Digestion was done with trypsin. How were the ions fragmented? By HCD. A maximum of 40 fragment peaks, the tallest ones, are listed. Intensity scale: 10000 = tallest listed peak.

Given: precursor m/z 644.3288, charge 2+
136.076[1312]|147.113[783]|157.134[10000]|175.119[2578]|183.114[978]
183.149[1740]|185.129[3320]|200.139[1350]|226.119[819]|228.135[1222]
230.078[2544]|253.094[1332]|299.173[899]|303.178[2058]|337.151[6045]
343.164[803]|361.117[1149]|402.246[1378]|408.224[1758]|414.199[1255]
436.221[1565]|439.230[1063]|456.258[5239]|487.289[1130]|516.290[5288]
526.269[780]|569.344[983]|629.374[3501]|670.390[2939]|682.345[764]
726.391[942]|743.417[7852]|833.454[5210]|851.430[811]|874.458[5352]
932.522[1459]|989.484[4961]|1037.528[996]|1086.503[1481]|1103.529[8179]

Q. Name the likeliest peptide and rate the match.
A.
* ALNDMNINVQR [secure, 99%]

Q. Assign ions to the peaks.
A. 157.134: a2, 175.119: y1, 185.129: b2, 200.139: internal LN-CO, 228.135: internal LN, 230.078: internal ND, 299.173: b3, 303.178: y2, 343.164: internal LND, 361.117: internal NDM, 402.246: y3, 414.199: b4, 516.290: y4, 629.374: y5, 726.391: y6-NH3, 743.417: y6, 874.458: y7, 989.484: y8, 1086.503: y9-NH3, 1103.529: y9
Probable second peptide in the scan: EPQVYTLPPSR (2+), giving 456.258: y4, 569.344: y5, 670.390: y6, 833.454: y7, 932.522: y8